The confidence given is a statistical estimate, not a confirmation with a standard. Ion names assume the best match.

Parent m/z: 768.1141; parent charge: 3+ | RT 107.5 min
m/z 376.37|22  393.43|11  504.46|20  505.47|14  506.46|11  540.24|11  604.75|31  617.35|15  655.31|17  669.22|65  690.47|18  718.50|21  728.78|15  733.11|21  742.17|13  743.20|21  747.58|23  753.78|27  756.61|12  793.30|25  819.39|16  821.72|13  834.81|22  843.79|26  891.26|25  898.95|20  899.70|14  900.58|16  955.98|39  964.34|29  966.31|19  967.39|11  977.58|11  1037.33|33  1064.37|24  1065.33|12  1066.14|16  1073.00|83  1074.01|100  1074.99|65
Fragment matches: 376.37 = y1; 393.43 = b1; 504.46 = y2; 604.75 = b6++; 617.35 = y3; 669.22 = b7++; 718.50 = y4; 793.30 = b9++; 819.39 = y5; 843.79 = b10++; 898.95 = y11++; 955.98 = y12++; 964.34 = b12++
Potential peptides: {"[TMT6plex]-YITNK[TMT6plex]EEFTTLQK[TMT6plex]": "very strong"}
Modified residues: a TMT 6/10/11-plex tag on the N-terminus, a TMT 6/10/11-plex tag on K5 and a TMT 6/10/11-plex tag on K13 | Chemical formula: C97[13C]12H175N20[15N]3O30 | Matched intensity: 34% | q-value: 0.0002 | Observed mass: 2301.320 Da | Order not fixed by the main ion series: T3-E6

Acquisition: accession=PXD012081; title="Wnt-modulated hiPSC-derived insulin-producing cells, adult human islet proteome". The sample was sourced from Homo sapiens. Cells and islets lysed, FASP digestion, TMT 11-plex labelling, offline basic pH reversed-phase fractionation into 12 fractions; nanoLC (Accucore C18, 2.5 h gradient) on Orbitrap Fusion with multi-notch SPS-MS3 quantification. Recorded for this sample: run type: fraction series; material: hiPSC-derived pancreatic endocrine cells and adult pancreatic islets (mixed in TMT pool); extract: basic pH reversed-phase peptide fraction. Protease: trypsin. MS2 spectra: CID, acquired on Orbitrap Fusion. The fragment scans are low resolution (about ±0.5 m/z).